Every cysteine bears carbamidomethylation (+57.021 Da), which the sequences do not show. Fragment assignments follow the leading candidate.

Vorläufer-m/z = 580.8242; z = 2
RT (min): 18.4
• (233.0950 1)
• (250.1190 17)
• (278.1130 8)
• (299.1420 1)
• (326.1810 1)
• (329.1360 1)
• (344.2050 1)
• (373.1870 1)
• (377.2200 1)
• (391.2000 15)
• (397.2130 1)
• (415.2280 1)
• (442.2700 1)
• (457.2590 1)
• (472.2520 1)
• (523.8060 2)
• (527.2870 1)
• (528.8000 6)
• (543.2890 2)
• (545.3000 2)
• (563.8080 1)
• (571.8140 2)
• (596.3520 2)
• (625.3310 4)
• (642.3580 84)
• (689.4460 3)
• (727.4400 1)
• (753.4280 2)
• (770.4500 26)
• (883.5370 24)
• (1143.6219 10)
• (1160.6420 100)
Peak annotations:
- 545.30: y5
- 642.36: y6 +P
- 770.45: y7 +K
- 883.54: y8 +L
- 442.27: y8 2+
- 523.81: y9 2+ +Y
- 278.11: b2 +NY
- 391.20: b3 +L
- 527.29: y5-H2O
- 625.33: y6-NH3
- 753.43: y7-NH3
- 377.22: y7-NH3 2+
- 373.19: b3-H2O
- 250.12: a2
- 571.81: precursor-H2O 2+
- 1160.64: precursor
ID: NYLKPAEVAR (0.99)
Modifications: none | Chemical formula: C52H85N15O15 | Calculated mass: 1159.6350 Da | Precursor error: -1.0 ppm | Share of listed intensity explained: 89% | Backbone bonds with an ion: 5 of 9 | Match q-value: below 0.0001 | Organism: Flavobacterium johnsoniae | Order not fixed by the main ion series: A6-R10

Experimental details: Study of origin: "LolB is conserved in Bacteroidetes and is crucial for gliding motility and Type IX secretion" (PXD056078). Organism(s): Flavobacterium johnsoniae. Digest: trypsin. The mass spectrometer was timsTOF Pro.